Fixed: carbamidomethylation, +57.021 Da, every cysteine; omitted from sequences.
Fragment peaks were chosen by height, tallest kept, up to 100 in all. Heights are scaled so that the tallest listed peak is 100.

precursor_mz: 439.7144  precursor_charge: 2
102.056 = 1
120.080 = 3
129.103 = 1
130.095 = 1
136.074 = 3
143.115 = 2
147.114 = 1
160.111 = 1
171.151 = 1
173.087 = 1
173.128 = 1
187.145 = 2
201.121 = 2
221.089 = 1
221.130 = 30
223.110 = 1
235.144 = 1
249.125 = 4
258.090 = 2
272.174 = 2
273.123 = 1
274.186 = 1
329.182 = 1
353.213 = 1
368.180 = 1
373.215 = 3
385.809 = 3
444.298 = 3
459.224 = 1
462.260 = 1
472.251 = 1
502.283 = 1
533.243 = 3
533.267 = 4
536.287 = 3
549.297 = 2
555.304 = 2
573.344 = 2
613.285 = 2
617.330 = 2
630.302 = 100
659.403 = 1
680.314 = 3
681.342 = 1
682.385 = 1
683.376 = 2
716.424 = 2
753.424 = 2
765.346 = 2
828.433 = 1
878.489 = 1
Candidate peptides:
* TFPCTPR	70%
Peak assignments:
272.174  y2
373.215  y3
533.243  y4
630.302  y5
249.125  b2
613.285  y5-NH3
221.130  a2
258.090  internal-PC
120.080  immonium F

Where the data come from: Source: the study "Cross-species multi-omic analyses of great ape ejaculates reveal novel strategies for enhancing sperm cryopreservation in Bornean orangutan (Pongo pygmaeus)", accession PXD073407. The study covers Pan troglodytes and Pongo pygmaeus. Conditions of this sample: material: sperm cells. Enzymatic digestion was performed using trypsin. Note that the instrument was Orbitrap Fusion.